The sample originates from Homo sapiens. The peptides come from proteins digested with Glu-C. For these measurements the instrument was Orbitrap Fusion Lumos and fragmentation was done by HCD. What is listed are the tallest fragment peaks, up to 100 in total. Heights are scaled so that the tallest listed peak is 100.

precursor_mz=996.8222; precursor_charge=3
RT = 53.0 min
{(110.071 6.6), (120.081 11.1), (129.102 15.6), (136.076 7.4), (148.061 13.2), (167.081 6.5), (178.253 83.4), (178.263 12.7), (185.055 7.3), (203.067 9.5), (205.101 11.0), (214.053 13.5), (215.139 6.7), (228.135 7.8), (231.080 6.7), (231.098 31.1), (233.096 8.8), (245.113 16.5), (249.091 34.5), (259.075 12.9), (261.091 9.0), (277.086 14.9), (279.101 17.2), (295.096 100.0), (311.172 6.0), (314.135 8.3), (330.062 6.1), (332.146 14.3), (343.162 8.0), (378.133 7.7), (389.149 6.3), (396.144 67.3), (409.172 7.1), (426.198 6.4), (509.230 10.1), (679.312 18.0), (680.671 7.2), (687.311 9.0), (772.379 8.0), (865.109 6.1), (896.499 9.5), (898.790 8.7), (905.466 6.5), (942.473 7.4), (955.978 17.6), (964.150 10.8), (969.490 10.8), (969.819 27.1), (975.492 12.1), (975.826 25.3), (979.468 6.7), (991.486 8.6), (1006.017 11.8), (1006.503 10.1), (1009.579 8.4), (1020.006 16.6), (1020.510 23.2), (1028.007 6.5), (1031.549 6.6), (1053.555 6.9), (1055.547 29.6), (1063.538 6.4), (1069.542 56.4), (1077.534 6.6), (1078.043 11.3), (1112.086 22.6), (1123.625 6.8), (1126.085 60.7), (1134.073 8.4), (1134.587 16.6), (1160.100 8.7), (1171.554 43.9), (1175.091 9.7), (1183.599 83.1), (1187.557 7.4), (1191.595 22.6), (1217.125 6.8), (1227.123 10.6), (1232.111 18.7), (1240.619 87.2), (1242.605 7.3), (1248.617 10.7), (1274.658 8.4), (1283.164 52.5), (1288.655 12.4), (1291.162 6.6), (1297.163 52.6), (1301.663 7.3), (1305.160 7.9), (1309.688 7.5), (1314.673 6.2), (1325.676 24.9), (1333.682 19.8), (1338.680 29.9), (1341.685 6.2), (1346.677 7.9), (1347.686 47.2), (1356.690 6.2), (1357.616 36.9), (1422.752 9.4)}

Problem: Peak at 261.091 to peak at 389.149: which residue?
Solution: gap=128.058; residue=glutamine (Q); residue mass=128.059

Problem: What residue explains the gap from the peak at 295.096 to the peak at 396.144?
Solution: The step is 101.048; threonine (T) has residue mass 101.048 and matches it.

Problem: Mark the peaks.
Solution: 148.061 = y1, 215.139 = internal LT, 228.135 = internal NL, 231.080 = internal TM[Oxidation]-18, 231.098 = y2-64, 233.096 = a2, 249.091 = internal TM[Oxidation], 261.091 = b2, 277.086 = y2-18, 295.096 = y2, 332.146 = y3-64, 343.162 = internal DIN, 378.133 = y3-18, 389.149 = b3, 396.144 = y3, 509.230 = y4, 679.312 = b12(2+), 772.379 = b6, 955.978 = b17(2+), 975.492 = prec-64(3+), 975.826 = prec-64(3+)+i, 1020.006 = b18(2+), 1020.510 = b18(2+)+i, 1069.542 = b19(2+), 1126.085 = b20(2+), 1171.554 = b10, 1175.091 = b21-17(2+), 1183.599 = b21(2+), 1232.111 = b22-17(2+), 1240.619 = b22(2+), 1288.655 = b23-17(2+), 1297.163 = b23(2+), 1338.680 = b24-18(2+), 1347.686 = y11, 1357.616 = b12

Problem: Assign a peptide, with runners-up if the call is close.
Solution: MEQNLRQGVDADINGLRQVLDNLTM[Oxidation]E (prob. 99%)

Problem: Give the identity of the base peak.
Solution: The m/z 295.096 peak is y2, meaning the last 2 residues (ME), charge 1+.

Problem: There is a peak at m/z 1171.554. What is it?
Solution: Peak at m/z 1171.554, assigned b10: the first 10 residues (MEQNLRQGVD), charge 1+.

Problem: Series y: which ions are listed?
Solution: y1, y2, y3, y4 and y11.

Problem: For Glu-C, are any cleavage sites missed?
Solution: 1 skipped, after E2.